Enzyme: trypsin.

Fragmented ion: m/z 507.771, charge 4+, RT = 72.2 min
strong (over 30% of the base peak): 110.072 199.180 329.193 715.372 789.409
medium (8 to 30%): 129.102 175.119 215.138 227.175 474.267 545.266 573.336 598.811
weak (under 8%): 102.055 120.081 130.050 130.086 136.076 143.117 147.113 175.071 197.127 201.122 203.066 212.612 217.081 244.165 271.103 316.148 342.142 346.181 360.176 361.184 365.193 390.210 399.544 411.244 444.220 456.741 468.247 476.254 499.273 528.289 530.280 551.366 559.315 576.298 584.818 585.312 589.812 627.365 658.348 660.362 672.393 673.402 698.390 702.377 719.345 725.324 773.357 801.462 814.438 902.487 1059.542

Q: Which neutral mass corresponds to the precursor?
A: 2027.055 Da = 4 × (m/z − 1.00728).

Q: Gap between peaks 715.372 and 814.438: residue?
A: Delta = 99.066; match: valine (V) (residue mass 99.068).

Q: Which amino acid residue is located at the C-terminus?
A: Arginine, i.e. R.

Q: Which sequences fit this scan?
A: ELKDNHILNHVGLTDGPR
Est. probability: 0.99

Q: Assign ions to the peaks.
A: a1 (102.06); immonium H (110.07); y1 (175.12); a2 (215.14); y3 (329.19); b6-H2O^2 (360.18); internal NHI (365.19); y4 (444.22); b4-H2O (468.25); y9^2 (476.25); b9-H2O^2 (530.28); y5 (545.27); y11^2 (589.81); b10-H2O^2 (598.81); y6 (658.35); y7 (715.37); b6-H2O (719.35); y8 (814.44)

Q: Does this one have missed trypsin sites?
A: The chain stayed uncut after K3, which makes 1.

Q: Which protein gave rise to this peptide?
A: Sodium channel protein type 4 subunit alpha (Scn4a, Q9ER60), residues 881 to 898.